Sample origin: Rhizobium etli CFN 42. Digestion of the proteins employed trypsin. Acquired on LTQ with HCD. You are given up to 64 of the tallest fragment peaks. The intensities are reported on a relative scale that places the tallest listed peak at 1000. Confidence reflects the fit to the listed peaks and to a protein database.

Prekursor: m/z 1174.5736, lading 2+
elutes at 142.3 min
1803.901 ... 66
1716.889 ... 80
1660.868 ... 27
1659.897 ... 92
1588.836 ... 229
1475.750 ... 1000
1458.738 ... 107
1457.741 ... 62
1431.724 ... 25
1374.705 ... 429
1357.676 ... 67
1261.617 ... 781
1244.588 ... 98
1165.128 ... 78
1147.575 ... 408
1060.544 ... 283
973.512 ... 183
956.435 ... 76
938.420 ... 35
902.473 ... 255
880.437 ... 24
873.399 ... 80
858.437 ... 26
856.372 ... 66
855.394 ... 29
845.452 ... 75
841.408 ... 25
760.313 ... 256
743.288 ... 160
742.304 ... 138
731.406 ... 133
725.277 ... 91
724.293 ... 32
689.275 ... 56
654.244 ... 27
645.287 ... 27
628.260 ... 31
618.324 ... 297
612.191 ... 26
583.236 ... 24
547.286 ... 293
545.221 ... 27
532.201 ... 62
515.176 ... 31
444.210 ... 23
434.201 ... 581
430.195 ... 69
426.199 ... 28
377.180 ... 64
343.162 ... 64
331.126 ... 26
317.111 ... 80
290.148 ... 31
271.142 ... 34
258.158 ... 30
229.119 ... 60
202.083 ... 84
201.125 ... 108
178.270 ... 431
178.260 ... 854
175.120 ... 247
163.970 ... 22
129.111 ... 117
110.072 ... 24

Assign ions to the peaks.
175.120 = y1; 290.148 = y2; 377.180 = y3; 434.201 = y4; 547.286 = y5; 618.324 = y6; 731.406 = y7; 845.452 = y8; 902.473 = y9; 973.512 = y10; 1060.544 = y11; 1147.575 = y12; 1261.617 = y13; 1374.705 = y14; 1475.750 = y15; 1588.836 = y16; 1716.889 = y18; 229.119 = b2; 343.162 = b3; 430.195 = b4; 545.221 = b5; 689.275 = b7; 760.313 = b8; 873.399 = b9; 1244.588 = y13-NH3; 1357.676 = y14-NH3; 1457.741 = y15-H2O; 742.304 = b8-H2O; 743.288 = b8-NH3; 855.394 = b9-H2O; 856.372 = b9-NH3; 956.435 = b10-H2O; 201.125 = a2; 202.083 = int NS; 317.111 = int NSD; 331.126 = int DSGA; 1458.738 = y15-H2O 13C

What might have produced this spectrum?
DLNSDSGAITLNSSAGNLAIGSDR
Reliability: very high
Also possible: nothing close

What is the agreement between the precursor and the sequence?
Calculated m/z: 1174.5699; error: +3.2 ppm.

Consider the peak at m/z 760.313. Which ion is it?
Assignment for m/z 760.313: b8, i.e. the first 8 residues (DLNSDSGA), charge 1+.

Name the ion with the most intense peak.
Ion y15 is the peak at m/z 1475.750: the last 15 residues (TLNSSAGNLAIGSDR), charge 1+.

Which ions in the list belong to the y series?
y1, y2, y3, y4, y5, y6, y7, y8, y9, y10, y11, y12, y13, y14, y15, y16 and y18.